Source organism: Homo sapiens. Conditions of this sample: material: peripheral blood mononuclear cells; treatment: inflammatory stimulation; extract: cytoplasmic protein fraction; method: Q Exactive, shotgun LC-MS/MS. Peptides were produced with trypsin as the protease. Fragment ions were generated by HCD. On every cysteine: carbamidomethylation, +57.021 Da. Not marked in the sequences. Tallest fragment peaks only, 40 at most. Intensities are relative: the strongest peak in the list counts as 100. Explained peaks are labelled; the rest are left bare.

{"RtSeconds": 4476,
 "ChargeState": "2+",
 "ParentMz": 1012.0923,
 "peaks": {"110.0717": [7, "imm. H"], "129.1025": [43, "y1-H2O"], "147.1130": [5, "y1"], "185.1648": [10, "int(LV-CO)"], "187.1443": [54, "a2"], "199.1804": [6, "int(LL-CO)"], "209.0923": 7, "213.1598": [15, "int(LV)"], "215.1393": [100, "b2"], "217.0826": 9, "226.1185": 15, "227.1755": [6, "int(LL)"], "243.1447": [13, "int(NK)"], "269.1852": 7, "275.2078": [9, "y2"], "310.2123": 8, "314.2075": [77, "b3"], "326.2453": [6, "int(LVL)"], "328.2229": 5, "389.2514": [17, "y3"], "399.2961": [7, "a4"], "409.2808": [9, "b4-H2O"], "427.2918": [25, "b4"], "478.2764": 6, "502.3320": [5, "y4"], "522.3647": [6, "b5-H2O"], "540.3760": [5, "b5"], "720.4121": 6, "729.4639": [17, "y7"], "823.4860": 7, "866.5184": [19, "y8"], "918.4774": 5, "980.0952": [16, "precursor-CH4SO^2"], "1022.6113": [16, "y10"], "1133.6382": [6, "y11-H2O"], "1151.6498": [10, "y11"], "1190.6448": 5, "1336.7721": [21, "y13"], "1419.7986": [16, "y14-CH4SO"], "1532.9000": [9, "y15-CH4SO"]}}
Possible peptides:
* TLVLLM[Oxidation]GKEGVHGGLINKK: 99%
Molecular formula: C90H159N25O25S; Monoisotopic mass: 2022.1660 Da; Precursor mass error: +2.0 ppm; Protein: Profilin-1 (PFN1, P07737); Location: 109-127; Protein's organism: Homo sapiens; Precursor neutral mass: 2022.170 Da; Order taken from the database: T1-L2, G7-K8, G10-V11, G13-L15